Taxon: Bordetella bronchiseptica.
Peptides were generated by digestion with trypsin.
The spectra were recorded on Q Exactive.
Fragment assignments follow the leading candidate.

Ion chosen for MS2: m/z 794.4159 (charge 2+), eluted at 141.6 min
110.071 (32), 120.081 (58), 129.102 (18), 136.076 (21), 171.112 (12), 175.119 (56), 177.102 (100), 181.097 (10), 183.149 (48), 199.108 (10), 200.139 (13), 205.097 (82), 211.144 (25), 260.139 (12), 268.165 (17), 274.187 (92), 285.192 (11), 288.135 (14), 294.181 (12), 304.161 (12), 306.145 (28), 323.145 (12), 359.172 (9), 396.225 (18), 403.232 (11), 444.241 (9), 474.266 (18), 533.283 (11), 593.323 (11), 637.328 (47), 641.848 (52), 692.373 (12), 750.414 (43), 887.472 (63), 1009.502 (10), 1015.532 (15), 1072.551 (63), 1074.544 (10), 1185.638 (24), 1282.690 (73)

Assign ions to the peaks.
110.071 [imm(H)]; 120.081 [imm(F)]; 136.076 [imm(Y)]; 171.112 [int LG]; 175.119 [y1]; 177.102 [a2]; 181.097 [int TP-H2O]; 183.149 [int PL-CO]; 199.108 [int TP]; 205.097 [b2]; 211.144 [int PL]; 268.165 [int PLG]; 274.187 [y2]; 288.135 [b3-H2O]; 306.145 [b3]; 323.145 [int GQH]; 396.225 [int PLGQ]; 403.232 [y3]; 444.241 [y7^2]; 474.266 [y4]; 533.283 [int PLGQH]; 593.323 [y10^2]; 637.328 [y5]; 641.848 [y11^2]; 692.373 [y12^2]; 750.414 [y6]; 887.472 [y7]; 1015.532 [y8]; 1072.551 [y9]; 1185.638 [y10]; 1282.690 [y11]

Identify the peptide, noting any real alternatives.
GFTPLGQHLYAEVR
Confidence: high, 99%

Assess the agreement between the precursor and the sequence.
The theoretical m/z is 794.4175, which gives an error of -2.1 ppm.

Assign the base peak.
Peak at m/z 177.102, assigned a2: the first 2 residues (GF), charge 1+, minus CO.

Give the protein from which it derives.
Large ribosomal subunit protein uL15 (rplO, Q7WRA4), residues 68 to 81.